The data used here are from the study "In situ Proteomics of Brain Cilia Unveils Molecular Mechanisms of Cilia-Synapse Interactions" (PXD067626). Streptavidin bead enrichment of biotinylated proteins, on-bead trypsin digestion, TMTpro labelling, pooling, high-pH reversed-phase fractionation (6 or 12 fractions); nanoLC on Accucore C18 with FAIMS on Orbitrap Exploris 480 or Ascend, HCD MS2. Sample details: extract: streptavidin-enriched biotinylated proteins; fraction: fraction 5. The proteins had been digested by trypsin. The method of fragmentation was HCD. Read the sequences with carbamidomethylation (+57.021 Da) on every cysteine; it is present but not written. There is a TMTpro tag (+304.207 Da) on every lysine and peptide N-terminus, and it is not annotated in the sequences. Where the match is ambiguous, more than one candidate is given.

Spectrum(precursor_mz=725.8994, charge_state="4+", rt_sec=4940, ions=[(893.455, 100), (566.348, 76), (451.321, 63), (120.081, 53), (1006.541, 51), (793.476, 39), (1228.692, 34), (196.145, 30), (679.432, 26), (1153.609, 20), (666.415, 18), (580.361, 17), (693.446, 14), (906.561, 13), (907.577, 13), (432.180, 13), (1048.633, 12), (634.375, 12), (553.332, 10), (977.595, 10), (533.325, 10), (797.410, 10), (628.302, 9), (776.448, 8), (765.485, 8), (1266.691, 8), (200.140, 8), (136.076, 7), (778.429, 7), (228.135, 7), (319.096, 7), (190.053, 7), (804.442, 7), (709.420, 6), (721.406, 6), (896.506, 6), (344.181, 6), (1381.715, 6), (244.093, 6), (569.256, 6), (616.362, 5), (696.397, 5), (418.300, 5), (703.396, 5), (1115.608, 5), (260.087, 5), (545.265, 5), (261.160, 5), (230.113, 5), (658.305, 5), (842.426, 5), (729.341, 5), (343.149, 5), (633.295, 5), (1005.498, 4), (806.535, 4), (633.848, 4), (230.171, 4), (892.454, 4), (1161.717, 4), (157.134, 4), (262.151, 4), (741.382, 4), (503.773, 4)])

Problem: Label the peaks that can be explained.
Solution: y1 +K at 451.321, y2 +D at 566.348, y3 +L at 679.432, y4 +N at 793.476, y5 +I at 906.561, y6 +A at 977.595, y7 +A at 1048.633, y8 +L at 1161.717, b1 +L at 418.300, b2 +D at 533.325, b3 +T at 634.375, b4 +S at 721.406, b5 +G at 778.429, b6 +D at 893.455, b7 +L at 1006.541, b8 +F at 1153.609, b9 +L at 1266.691, b10 +D at 1381.715, y4-NH3 at 776.448, b3-H2O at 616.362, b4-H2O at 703.396, int. IN-CO at 200.140, int. IN at 228.135, int. QT at 230.113, int. DQ at 244.093, int. SGD at 260.087, int. LF at 261.160, int. TEL at 344.181, immonium F at 120.081

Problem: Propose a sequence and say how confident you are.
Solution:
- LDTSGDLFLDQTELAAINLDK	99%